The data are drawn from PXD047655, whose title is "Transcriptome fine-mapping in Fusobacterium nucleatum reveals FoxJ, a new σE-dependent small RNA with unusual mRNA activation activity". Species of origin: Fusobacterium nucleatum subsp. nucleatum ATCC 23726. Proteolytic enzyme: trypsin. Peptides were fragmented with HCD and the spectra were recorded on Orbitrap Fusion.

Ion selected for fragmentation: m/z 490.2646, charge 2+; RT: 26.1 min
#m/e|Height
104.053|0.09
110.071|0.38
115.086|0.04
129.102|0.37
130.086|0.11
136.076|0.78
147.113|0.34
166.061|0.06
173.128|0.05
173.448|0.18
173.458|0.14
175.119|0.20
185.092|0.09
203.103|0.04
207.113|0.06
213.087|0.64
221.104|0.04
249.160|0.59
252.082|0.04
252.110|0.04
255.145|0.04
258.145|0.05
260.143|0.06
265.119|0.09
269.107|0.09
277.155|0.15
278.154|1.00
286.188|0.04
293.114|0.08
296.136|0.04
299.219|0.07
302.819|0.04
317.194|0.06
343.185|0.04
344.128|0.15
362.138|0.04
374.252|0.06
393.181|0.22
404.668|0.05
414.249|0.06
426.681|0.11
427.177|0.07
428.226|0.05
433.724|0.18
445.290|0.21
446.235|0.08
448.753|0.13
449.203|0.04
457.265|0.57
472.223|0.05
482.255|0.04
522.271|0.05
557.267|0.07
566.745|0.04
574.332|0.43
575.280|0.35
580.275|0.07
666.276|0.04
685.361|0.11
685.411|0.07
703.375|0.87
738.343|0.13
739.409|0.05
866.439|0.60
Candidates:
#1 IYEEAARK [0.99]
PTMs: none; Cleavages seen: 6 of 7; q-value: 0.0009; Source protein: Small ribosomal subunit protein uS4 (rpsD, Q8RE43); Observed mass: 978.515 Da
Ion assignments:
- 147.11: y1
- 374.25: y3
- 445.29: y4
- 574.33: y5
- 703.38: y6
- 866.44: y7
- 433.72: y7²⁺
- 277.16: b2
- 129.10: y1-H2O
- 130.09: y1-NH3
- 286.19: y2-NH3
- 685.36: y6-H2O
- 343.19: y6-H2O²⁺
- 249.16: a2
- 265.12: int. YE-CO
- 293.11: int. YE
- 428.23: int. EAAR
- 136.08: imm. Y